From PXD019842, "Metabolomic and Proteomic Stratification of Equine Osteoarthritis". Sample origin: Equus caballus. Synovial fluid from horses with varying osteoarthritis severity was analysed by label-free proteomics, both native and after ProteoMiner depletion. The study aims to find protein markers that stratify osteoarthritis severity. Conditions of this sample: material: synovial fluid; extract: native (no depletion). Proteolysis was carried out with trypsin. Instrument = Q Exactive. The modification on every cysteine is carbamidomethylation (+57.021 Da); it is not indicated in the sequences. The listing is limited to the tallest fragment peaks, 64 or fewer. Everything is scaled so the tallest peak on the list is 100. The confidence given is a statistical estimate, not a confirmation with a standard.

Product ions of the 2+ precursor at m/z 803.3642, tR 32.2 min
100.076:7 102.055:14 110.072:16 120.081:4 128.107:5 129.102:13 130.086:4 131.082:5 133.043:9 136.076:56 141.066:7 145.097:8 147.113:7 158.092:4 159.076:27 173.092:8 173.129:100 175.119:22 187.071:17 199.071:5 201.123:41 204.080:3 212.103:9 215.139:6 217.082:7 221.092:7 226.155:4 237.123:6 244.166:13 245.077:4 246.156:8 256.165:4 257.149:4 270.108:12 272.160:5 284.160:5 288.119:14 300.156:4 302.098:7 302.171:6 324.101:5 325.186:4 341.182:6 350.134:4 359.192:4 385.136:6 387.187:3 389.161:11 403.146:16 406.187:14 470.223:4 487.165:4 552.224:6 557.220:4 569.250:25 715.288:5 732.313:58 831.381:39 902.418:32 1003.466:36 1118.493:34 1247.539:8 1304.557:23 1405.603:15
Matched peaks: 175.119 [y1] | 246.156 [y2] | 406.187 [y3] | 569.250 [y4] | 732.313 [y5] | 831.381 [y6] | 902.418 [y7] | 1003.466 [y8] | 1118.493 [y9] | 1247.539 [y10] | 1304.557 [y11] | 1405.603 [y12] | 201.123 [b2] | 302.171 [b3] | 359.192 [b4] | 158.092 [y1-17] | 389.161 [y3-17] | 552.224 [y4-17] | 715.288 [y5-17] | 284.160 [b3-18] | 341.182 [b4-18] | 470.223 [b5-18] | 173.129 [a2] | 131.082 [int(TG-28)] | 141.066 [int(TG-18)] | 145.097 [int(TA-28)] | 159.076 [int(TG)] | 173.092 [int(TA)] | 187.071 [int(GE)] | 199.071 [int(DT-18)] | 215.139 [int(LT)] | 217.082 [int(DT)] | 245.077 [int(ED)] | 270.108 [int(TGE-18)] | 272.160 [int(LTG)] | 288.119 [int(TGE)] | 302.098 [int(GED)] | 324.101 [int(YC)] | 387.187 [int(DTAV)] | 403.146 [int(TGED)] | 487.165 [int(YYC)] | 102.055 [E immonium] | 133.043 [C(cam) immonium] | 136.076 [Y immonium]
Best candidate: SLTGEDTAVYYCAR
Confidence: very strong
Competing matches: n/a
Formula: C68H104N18O25S
Monoisotopic mass: 1604.7141 Da
Precursor error: -0.1 ppm
Explained intensity: 86%
Backbone bonds with an ion: 12 of 13
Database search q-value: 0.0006
Protein's organism: Equus caballus
Measured neutral mass: 1604.714 Da
Specificity: one end was not made by the enzyme
Stretches of unproven order: S1-L2